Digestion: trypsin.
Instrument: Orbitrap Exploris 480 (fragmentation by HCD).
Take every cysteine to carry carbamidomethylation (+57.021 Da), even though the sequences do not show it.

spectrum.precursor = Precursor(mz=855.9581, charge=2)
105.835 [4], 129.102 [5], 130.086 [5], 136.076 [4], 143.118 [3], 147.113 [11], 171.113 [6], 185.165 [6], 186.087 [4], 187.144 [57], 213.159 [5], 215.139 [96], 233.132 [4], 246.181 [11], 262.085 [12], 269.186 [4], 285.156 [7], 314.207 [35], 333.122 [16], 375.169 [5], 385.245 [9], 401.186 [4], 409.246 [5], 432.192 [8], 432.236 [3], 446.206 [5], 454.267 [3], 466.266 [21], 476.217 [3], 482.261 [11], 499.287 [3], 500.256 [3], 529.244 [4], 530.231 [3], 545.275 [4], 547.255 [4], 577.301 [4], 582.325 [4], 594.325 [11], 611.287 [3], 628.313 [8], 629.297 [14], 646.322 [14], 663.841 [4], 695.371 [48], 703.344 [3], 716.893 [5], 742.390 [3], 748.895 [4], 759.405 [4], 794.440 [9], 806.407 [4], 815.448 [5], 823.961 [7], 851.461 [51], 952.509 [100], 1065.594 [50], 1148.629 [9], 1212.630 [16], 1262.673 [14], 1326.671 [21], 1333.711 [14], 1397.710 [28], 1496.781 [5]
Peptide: TLVANM[+15.9949]ITGVTQGYVK (confidence 0.99)
Calculated monoisotopic mass: 1709.9022 Da
Precursor error: -0.3 ppm
Intensity explained: 93%
Bond coverage: 14 of 15
Protein match: Large ribosomal subunit protein uL6 (rplF, D6B574)
Position in protein: 71-86
Species: Streptomyces albidoflavus
Residues whose order the peaks leave open: T1-L2
Peaks accounted for:
m/z 129.10: y1-H2O
m/z 130.09: y1-NH3
m/z 136.08: imm. Y
m/z 143.12: internal VA-CO
m/z 147.11: y1
m/z 171.11: internal VA
m/z 185.17: internal LV-CO
m/z 186.09: internal AN
m/z 187.14: a2
m/z 213.16: internal LV
m/z 215.14: b2
m/z 246.18: y2
m/z 262.09: internal NM[+15.9949]
m/z 285.16: internal VAN
m/z 314.21: b3
m/z 333.12: internal ANM[+15.9949]
m/z 375.17: internal NM[+15.9949]I
m/z 385.25: b4
m/z 409.25: y3
m/z 432.19: internal VANM[+15.9949]
m/z 446.21: internal ANM[+15.9949]I
m/z 466.27: y4
m/z 476.22: internal NM[+15.9949]IT
m/z 482.26: b5-NH3
m/z 499.29: b5
m/z 577.30: y5-NH3
m/z 582.33: b6-CH4SO
m/z 594.33: y5
m/z 628.31: b6-H2O
m/z 629.30: b6-NH3
m/z 646.32: b6
m/z 663.84: y12^2+
m/z 695.37: y6
m/z 716.89: y14-CH4SO^2+
m/z 748.90: y14^2+
m/z 759.41: b7
m/z 794.44: y7
m/z 823.96: prec-CH4SO^2+
m/z 851.46: y8
m/z 952.51: y9
m/z 1065.59: y10
m/z 1148.63: y11-CH4SO
m/z 1212.63: y11
m/z 1262.67: y12-CH4SO
m/z 1326.67: y12
m/z 1333.71: y13-CH4SO
m/z 1397.71: y13
m/z 1496.78: y14